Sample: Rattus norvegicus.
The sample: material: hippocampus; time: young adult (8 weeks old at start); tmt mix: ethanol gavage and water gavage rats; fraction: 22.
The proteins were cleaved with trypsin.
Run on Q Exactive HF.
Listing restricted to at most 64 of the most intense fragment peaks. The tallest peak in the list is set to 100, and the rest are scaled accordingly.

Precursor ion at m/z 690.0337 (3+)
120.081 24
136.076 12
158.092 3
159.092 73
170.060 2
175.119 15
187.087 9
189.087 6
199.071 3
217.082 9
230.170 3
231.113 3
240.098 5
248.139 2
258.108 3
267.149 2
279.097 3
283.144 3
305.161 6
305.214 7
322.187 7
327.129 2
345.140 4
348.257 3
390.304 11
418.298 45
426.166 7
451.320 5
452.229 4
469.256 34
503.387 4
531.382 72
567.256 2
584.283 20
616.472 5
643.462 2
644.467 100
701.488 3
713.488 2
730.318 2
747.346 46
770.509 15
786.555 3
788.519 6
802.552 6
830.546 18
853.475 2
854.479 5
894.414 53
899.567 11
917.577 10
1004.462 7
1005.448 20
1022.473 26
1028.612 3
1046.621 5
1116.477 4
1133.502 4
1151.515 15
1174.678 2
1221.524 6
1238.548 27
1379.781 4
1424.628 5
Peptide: [+304.2071]-IILWSEQFYDFFR, probability 0.99
Modifications: a TMTpro tag on the N-terminus | Formula: C96[13C]7H143N19[15N]2O24 | Mass error: +0.1 ppm | Matched intensity: 91% | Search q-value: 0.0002 | From protein: Calcium binding protein 39 (Cab39, A0A0G2JZH0) | Residues: 260-272 | Taxon: Rattus norvegicus | Observed mass: 2067.079 Da | Residues whose order the peaks leave open: none
Peak identities: 120.08 = Imm-F, 136.08 = Imm-Y, 158.09 = y1-17, 159.09 = Imm-W, 175.12 = y1, 189.09 = internal-SE-28, 199.07 = internal-SE-18, 217.08 = internal-SE, 240.10 = internal-EQ-18, 258.11 = internal-EQ, 279.10 = internal-YD, 305.16 = y2-17, 305.21 = cleaved tag, 322.19 = y2, 327.13 = internal-SEQ-18, 345.14 = internal-SEQ, 390.30 = a1, 418.30 = b1, 426.17 = internal-FYD, 452.23 = y3-17, 469.26 = y3, 503.39 = a2, 531.38 = b2, 567.26 = y4-17, 584.28 = y4, 616.47 = a3, 644.47 = b3, 730.32 = y5-17, 747.35 = y5, 802.55 = a4, 830.55 = b4, 894.41 = y6, 899.57 = b5-18, 917.58 = b5, 1004.46 = y7-18, 1005.45 = y7-17, 1022.47 = y7, 1028.61 = b6-18, 1046.62 = b6, 1133.50 = y8-18, 1151.52 = y8, 1174.68 = b7, 1221.52 = y9-17, 1238.55 = y9, 1424.63 = y10